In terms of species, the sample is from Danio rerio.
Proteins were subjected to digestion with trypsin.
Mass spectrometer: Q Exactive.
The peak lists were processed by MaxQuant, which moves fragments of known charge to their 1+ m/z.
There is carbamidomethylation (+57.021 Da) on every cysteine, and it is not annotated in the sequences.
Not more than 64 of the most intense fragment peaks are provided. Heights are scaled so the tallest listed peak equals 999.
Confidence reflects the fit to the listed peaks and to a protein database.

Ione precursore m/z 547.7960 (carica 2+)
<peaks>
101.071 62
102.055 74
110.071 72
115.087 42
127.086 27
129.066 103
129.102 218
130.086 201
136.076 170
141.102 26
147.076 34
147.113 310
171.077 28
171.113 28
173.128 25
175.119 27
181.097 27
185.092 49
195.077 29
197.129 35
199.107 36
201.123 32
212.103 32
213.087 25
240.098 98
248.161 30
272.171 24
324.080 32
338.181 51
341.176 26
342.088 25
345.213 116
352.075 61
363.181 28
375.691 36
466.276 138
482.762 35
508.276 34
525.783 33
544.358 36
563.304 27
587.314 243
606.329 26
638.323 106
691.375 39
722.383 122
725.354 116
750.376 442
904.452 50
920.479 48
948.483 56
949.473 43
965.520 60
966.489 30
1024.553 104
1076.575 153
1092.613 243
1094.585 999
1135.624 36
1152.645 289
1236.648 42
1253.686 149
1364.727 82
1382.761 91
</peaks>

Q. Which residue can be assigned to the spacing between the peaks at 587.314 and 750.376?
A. It works out to 163.062, which fits tyrosine (Y) (residue mass 163.063).

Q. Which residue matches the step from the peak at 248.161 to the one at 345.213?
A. The match is proline (P): gap 97.052, residue mass 97.053.

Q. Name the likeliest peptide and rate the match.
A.
  TTRVEYPTK: secure

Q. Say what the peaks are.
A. 102.055 = immonium E, 129.102 = y1-H2O, 130.086 = y1-NH3, 136.076 = immonium Y, 147.113 = y1, 185.092 = b2-H2O, 248.161 = y2, 345.213 = y3, 375.691 = b6^2, 508.276 = y4, 587.314 = b5, 722.383 = a6, 750.376 = b6, 920.479 = a8, 948.483 = b8, 1094.585 = prec